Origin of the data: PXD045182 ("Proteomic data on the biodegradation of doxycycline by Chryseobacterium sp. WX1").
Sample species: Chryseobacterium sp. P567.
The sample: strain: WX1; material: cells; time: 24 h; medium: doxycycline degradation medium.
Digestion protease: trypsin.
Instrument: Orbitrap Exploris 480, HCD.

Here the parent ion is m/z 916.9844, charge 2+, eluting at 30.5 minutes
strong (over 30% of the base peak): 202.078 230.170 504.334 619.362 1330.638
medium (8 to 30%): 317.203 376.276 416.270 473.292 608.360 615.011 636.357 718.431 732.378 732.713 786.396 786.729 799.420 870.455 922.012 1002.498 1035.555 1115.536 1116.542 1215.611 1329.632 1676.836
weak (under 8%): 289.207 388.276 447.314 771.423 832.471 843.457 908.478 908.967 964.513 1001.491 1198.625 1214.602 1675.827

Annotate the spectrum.
- y1, 376.276
- y2, 447.314
- y3, 504.334
- y4, 619.362
- y5, 718.431
- y6, 832.471
- b1, 317.203
- b2, 416.270
- b3, 473.292
- b4, 636.357
- b5, 799.420
- b6, 870.455
- b7, 1001.491
- b8, 1115.536
- b9, 1214.602
- b10, 1329.632
- a1, 289.207
- a2, 388.276
- a4, 608.360
- a5, 771.423
- parent-NH3++, 908.478
- cleaved tag, 230.170
- b8 iso1, 1116.542

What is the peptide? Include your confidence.
[TMT6plex]-SVGYYAMNVN[Deamidated]GAK[TMT6plex]
How sure: very high
Alternatives: -

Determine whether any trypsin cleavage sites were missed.
It has none.